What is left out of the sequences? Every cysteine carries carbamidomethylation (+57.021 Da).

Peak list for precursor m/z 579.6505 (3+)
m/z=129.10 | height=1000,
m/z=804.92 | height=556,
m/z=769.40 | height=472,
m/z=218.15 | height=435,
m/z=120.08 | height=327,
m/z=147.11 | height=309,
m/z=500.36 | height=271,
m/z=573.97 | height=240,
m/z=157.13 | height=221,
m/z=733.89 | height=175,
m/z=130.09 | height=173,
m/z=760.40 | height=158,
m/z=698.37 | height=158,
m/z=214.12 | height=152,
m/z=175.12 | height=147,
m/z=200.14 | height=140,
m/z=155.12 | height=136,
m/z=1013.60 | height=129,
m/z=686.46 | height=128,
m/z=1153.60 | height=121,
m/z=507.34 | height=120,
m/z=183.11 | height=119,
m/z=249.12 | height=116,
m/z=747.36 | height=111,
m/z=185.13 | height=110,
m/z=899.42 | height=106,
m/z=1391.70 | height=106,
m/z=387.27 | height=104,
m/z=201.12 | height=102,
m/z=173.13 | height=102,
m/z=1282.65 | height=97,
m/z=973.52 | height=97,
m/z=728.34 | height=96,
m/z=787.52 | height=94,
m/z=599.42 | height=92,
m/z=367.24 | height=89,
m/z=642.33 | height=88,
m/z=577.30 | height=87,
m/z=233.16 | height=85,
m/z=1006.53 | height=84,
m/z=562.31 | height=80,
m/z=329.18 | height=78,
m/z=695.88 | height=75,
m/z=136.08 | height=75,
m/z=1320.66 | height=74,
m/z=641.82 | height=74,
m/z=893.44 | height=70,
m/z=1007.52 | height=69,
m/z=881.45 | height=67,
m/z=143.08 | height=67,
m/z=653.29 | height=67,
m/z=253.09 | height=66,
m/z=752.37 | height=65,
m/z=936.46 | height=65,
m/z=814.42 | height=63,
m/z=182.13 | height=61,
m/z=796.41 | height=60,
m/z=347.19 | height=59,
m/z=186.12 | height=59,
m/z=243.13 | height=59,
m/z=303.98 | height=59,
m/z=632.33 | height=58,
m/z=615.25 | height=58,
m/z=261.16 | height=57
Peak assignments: [(147.11, "y1 +K"), (218.15, "y2 +A"), (347.19, "y3 +E"), (893.44, "y7"), (1006.53, "y8 +L"), (1153.60, "y9 +F"), (577.30, "y9^2"), (1282.65, "y10 +E"), (641.82, "y10^2"), (698.37, "y11^2 +L"), (733.89, "y12^2 +A"), (769.40, "y13^2 +A"), (804.92, "y14^2 +A"), (200.14, "b2 +KA"), (695.88, "b12^2"), (760.40, "b13^2 +E"), (129.10, "y1-H2O"), (130.09, "y1-NH3"), (201.12, "y2-NH3"), (329.18, "y3-H2O"), (796.41, "y14-NH3^2"), (182.13, "b2-H2O"), (183.11, "b2-NH3"), (573.97, "prec-NH3^3"), (143.08, "AA internal"), (157.13, "AL-CO internal"), (185.13, "AL internal"), (214.12, "AAA internal"), (233.16, "FL-CO internal"), (243.13, "LE internal"), (261.16, "FL internal"), (120.08, "imm. F"), (642.33, "y10^2+i")]
Peptide matches:
1. KAAALEFLNRFEEAK	0.99
Chemical formula: C79H125N21O23
Backbone bonds with an ion: 11 of 14
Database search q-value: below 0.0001
Protein match: Stress-induced-phosphoprotein 1 (STIP1, P31948)
Position in protein: 78-92
Measured neutral mass: 1735.930 Da
Order taken from the database: N9-E12

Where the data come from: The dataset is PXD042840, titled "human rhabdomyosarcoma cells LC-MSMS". Sample source (organism): Homo sapiens. The sample: strain: RD cell line; EV-A71 strain H; material: cells; medium: DMEM with 2% FBS; treatment: EV-A71 infection + vehicle (PBS); dose: MOI 0.01; time: 24 h. Proteolysis: trypsin. Tandem mass spectra were obtained on Q Exactive HF by means of HCD fragmentation.